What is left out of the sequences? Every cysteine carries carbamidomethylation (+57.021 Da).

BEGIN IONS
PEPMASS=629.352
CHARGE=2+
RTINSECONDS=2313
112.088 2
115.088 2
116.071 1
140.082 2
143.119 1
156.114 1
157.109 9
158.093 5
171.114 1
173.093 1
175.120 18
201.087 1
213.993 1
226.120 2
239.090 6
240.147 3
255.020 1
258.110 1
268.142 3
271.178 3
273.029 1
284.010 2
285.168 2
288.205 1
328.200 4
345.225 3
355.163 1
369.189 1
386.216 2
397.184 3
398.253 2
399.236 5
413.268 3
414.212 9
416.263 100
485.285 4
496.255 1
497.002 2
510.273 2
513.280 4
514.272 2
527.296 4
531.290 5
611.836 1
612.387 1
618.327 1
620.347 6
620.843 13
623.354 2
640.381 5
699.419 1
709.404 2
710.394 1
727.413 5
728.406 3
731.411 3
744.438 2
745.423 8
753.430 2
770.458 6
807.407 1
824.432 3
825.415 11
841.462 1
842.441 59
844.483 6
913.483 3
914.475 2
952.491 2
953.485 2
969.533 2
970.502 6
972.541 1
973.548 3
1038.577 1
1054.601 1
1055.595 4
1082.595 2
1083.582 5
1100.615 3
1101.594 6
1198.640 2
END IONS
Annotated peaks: 175.120 y1 | 288.205 y2 | 345.225 y3 | 416.263 y4 | 531.290 y5 | 618.327 y6 | 731.411 y7 | 1101.594 y10 | 285.168 b2 | 414.212 b3 | 527.296 b4 | 640.381 b5 | 727.413 b6 | 842.441 b7 | 913.483 b8 | 970.502 b9 | 1083.582 b10 | 157.109 y1-H2O | 158.093 y1-NH3 | 271.178 y2-NH3 | 328.200 y3-NH3 | 398.253 y4-H2O | 399.236 y4-NH3 | 268.142 b2-NH3 | 397.184 b3-NH3 | 510.273 b4-NH3 | 623.354 b5-NH3 | 709.404 b6-H2O | 710.394 b6-NH3 | 824.432 b7-H2O | 825.415 b7-NH3 | 952.491 b9-H2O | 386.216 a3 | 612.387 a5 | 699.419 a6 | 1055.595 a10 | 620.347 parent-H2O^2 | 620.843 parent-NH3^2 | 143.119 int. GL-CO | 171.114 int. GL | 258.110 int. QE | 112.088 R-NH3 immonium
Best match: RQEILSN[+0.9840]AGLR (confidence 99%)
Modifications: deamidation on N7 | Monoisotopic mass: 1256.6837 Da | Intensity explained: 78% | Bonds covered: 10 of 10 | Source protein: Probable bifunctional dTTP/UTP pyrophosphatase/methyltransferase protein (ASMTL, O95671) | Location: 24-34 | Observed mass: 1256.689 Da

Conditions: Organism of origin: Homo sapiens. The digesting enzyme was trypsin. The technique used to fragment the peptides was HCD.